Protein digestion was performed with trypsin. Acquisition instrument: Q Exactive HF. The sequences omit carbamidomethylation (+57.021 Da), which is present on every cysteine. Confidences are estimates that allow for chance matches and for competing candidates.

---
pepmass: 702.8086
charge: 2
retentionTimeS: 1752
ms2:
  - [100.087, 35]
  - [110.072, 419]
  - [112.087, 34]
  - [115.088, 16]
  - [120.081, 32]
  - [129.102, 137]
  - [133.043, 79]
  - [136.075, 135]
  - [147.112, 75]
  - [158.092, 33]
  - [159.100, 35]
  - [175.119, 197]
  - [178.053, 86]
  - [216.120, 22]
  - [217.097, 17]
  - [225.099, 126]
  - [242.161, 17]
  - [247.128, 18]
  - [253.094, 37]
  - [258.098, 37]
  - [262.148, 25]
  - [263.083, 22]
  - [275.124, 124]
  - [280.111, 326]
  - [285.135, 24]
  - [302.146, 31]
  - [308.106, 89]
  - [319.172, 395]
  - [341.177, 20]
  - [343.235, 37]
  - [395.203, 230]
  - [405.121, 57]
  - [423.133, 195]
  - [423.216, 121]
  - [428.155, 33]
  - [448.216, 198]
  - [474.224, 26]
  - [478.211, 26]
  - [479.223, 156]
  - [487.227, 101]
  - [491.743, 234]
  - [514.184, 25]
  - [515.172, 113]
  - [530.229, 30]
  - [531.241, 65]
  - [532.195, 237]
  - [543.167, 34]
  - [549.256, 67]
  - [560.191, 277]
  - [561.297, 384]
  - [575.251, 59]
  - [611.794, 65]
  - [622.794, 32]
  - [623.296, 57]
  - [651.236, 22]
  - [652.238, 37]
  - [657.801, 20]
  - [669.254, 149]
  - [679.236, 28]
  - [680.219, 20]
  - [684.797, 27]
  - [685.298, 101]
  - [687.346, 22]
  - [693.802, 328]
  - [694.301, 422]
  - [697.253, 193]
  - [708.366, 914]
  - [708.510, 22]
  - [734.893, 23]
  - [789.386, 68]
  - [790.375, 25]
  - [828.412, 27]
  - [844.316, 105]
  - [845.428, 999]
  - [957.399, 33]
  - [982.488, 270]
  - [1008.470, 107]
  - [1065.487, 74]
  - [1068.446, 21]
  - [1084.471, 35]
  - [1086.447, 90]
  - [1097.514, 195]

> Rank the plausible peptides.
CFDHHFLEGSR
How sure: 99%
Runners-up: -

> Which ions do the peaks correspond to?
110.07: H immonium; 112.09: R-NH3 immonium; 120.08: F immonium; 133.04: a1; 158.09: y1-NH3; 175.12: y1; 225.10: int. DH-CO; 247.13: int. HH-CO; 253.09: int. DH; 262.15: y2; 275.12: int. HH; 280.11: a2; 285.14: int. HF; 302.15: y3-NH3; 308.11: b2; 319.17: y3; 405.12: b3-H2O; 423.13: b3; 423.22: y7^2; 448.22: y4; 491.74: y8^2; 532.20: a4; 549.26: y9^2; 560.19: b4; 561.30: y5; 622.79: y10^2; 669.25: a5; 679.24: b5-H2O; 693.80: prec-H2O^2; 694.30: prec-NH3^2; 697.25: b5; 708.37: y6; 828.41: y7-NH3; 844.32: b6; 845.43: y7; 957.40: b7; 982.49: y8; 1068.45: b8-H2O; 1086.45: b8; 1097.51: y9

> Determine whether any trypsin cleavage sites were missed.
There are none.

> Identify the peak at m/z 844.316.
For m/z 844.316, the assignment is b6: the first 6 residues (CFDHHF), charge 1+.

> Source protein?
Coagulation factor XIII B chain (F13B, P05160), residues 553 to 563.

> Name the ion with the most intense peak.
What appears at m/z 845.428 is y7, namely the last 7 residues (HFLEGSR), charge 1+.